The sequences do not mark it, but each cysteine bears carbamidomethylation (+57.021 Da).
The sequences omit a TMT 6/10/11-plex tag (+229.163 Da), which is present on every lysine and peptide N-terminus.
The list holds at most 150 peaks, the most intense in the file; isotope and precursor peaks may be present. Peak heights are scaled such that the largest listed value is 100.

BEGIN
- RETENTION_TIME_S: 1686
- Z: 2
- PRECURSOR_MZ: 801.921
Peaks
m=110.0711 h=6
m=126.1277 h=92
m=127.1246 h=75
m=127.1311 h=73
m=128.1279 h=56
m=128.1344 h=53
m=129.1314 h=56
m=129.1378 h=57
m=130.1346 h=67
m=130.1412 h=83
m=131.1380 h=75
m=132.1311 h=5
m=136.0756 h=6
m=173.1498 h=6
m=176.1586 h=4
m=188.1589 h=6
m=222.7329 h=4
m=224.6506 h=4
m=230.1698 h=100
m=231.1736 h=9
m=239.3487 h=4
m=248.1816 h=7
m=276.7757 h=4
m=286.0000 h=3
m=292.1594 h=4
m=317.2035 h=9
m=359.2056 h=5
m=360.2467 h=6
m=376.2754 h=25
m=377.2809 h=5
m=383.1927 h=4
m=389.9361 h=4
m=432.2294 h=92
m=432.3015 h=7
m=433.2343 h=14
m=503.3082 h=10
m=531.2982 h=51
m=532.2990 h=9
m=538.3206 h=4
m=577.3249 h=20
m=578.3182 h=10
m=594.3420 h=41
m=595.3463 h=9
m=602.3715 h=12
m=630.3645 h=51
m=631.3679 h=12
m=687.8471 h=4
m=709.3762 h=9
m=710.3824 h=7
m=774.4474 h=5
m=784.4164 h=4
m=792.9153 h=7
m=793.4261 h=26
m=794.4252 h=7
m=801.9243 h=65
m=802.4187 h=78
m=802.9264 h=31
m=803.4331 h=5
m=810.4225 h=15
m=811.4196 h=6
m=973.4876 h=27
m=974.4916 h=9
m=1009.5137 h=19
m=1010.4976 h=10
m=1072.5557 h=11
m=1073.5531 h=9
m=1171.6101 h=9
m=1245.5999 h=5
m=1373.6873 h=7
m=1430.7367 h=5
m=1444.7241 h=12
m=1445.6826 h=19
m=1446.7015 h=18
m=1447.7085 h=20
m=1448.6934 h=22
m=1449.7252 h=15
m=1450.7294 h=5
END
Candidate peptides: {"SDVVYTDW[+31.9898]K": "90%"}
Modifications: dioxidation on W8 | Intensity explained: 86% | Bond coverage: 8 of 8 | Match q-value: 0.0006 | Organism: Homo sapiens | Precursor neutral mass: 1601.827 Da | Order not fixed by the main ion series: none
Annotation:
ion	m/z
y1	376.28
y2	594.34
y3	709.38
y4	810.42
y5	973.49
y6	1072.56
y7	1171.61
b1	317.20
b2	432.23
b3	531.30
b4	630.36
b5	793.43
b7	1009.51
y2-NH3	577.32
a3	503.31
a4	602.37
precursor-H2O^2	792.92
precursor^2	801.92
imm(Y)	136.08
whole tag	230.17
tag reporter	126.13
tag reporter	127.12
tag reporter	127.13
tag reporter	128.13
tag reporter	128.13
tag reporter	129.13
tag reporter	129.14
tag reporter	130.13
tag reporter	130.14
tag reporter	131.14
whole tag+i	231.17
y1+i	377.28
b2+i	433.23
b3+i	532.30
y2+i	595.35
b4+i	631.37
y3+i	710.38
b5+i	794.43
precursor^2+i	802.42
precursor^2+2i	802.93
precursor^2+3i	803.43
y4+i	811.42
y5+i	974.49
y6+i	1073.55

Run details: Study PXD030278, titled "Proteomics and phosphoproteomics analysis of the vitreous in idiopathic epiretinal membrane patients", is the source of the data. The analysed material came from Homo sapiens. The study characterizes the vitreous proteome and phosphoproteome of patients with idiopathic epiretinal membrane, compared with patients with idiopathic macular hole as controls, to find fibrosis-related biomarkers and therapeutic targets. Samples were TMT-labelled and pooled, with parallel reaction monitoring used for verification. Recorded for this sample: material: vitreous humor. Digestion: trypsin. Instrument: Orbitrap Exploris 480; fragmentation: HCD.